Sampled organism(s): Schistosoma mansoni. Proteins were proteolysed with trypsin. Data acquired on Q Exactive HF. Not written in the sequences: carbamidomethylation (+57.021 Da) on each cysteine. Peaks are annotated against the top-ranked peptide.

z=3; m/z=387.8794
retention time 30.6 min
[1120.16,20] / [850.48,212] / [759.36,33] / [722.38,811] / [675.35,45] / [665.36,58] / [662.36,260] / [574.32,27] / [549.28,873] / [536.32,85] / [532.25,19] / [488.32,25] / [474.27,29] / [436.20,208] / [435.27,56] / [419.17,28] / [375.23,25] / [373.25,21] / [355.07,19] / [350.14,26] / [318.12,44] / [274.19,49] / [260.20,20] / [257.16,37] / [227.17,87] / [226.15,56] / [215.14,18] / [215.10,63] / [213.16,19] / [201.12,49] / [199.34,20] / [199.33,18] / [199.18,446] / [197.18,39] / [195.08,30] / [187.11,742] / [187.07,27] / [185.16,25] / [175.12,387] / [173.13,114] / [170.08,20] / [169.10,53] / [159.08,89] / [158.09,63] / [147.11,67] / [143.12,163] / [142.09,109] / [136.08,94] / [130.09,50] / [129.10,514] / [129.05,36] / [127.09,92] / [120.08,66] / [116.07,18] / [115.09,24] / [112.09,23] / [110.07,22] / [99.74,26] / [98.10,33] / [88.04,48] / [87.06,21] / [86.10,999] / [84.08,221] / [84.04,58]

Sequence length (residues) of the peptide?
10 amino acid residues.

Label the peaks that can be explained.
175.12 y1 +R, 274.19 y2 +V, 373.25 y3 +V, 536.32 y4 +Y, 665.36 y5 +E, 722.38 y6 +G, 850.48 y7 +K, 474.27 y8^2+ +P, 215.10 b2 +DV, 158.09 y1-NH3, 257.16 y2-NH3, 88.04 a1, 187.11 a2, 350.14 internal GEY, 84.04 immonium E-H2O, 84.08 immonium K-NH3, 112.09 immonium R-NH3, 136.08 immonium Y

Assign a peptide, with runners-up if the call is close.
DVPKGEYVVR
Reliability: 0.99
Runners-up: none

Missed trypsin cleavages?
Missed after K4; count 1.

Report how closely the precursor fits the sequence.
The m/z should be 387.8803 in theory, so the error is -2.2 ppm.

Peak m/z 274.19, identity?
m/z 274.19: y2, the last 2 residues (VR), charge 1+.